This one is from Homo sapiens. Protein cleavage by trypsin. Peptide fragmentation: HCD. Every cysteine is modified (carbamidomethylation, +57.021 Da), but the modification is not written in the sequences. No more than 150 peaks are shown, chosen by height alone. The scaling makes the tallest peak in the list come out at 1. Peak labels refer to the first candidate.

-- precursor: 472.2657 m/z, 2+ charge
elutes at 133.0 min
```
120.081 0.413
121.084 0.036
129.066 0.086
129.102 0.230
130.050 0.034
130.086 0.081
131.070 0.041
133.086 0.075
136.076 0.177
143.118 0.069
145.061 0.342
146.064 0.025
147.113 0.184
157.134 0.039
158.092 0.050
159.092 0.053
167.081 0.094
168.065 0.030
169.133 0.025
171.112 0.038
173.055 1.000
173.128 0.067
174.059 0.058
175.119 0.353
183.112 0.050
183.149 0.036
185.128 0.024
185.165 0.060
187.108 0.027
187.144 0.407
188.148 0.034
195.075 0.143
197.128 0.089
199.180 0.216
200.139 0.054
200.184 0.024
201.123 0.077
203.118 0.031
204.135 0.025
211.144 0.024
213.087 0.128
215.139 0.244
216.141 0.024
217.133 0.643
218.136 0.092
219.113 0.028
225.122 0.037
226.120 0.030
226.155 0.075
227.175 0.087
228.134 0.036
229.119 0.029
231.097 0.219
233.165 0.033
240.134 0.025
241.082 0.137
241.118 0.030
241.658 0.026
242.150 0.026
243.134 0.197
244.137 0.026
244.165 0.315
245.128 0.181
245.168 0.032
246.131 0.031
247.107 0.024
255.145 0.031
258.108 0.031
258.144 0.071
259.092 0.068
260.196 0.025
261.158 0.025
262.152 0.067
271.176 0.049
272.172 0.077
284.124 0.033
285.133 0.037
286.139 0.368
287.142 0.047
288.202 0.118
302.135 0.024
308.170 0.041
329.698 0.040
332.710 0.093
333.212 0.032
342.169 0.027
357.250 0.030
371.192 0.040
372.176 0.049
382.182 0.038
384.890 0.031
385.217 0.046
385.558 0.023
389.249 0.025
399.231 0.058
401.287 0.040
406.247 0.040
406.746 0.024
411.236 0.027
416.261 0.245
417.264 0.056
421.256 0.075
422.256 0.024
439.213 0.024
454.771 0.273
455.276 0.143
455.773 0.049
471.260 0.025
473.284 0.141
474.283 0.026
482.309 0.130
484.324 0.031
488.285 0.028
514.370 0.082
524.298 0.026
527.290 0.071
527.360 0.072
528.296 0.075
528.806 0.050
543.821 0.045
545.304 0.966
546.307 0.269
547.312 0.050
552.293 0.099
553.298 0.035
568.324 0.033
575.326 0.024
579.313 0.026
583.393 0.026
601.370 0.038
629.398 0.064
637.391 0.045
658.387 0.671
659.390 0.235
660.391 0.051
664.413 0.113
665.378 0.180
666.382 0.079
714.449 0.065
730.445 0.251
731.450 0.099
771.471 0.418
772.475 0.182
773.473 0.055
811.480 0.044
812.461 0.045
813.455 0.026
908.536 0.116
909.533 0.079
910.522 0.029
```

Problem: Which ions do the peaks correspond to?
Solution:
- 173.055: b2
- 545.304: y5
- 658.387: y6
- 771.471: y7
- 286.139: b3
- 175.119: y1
- 145.061: a2
- 546.307: y5 13C
- 659.390: y6 13C
- 772.475: y7 13C
- 288.202: y2
- 258.144: a3
- 174.059: b2 13C
- 773.473: y7 13C2
- 660.391: y6 13C2
- 158.092: y1-NH3
- 547.312: y5 13C2
- 271.176: y2-NH3
- 287.142: b3 13C
- 371.192: LGAE internal
- 329.698: y6(2+)
- 258.108: GAE internal
- 488.285: y4
- 242.150: LGA internal
- 146.064: a2 13C

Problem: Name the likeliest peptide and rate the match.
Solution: DGLLGAELR, probability 0.99

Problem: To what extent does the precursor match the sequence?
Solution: By calculation the m/z is 472.2640, which means an error of +3.6 ppm.

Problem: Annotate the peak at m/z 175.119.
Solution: The m/z 175.119 peak is y1, meaning the last residue (R), charge 1+.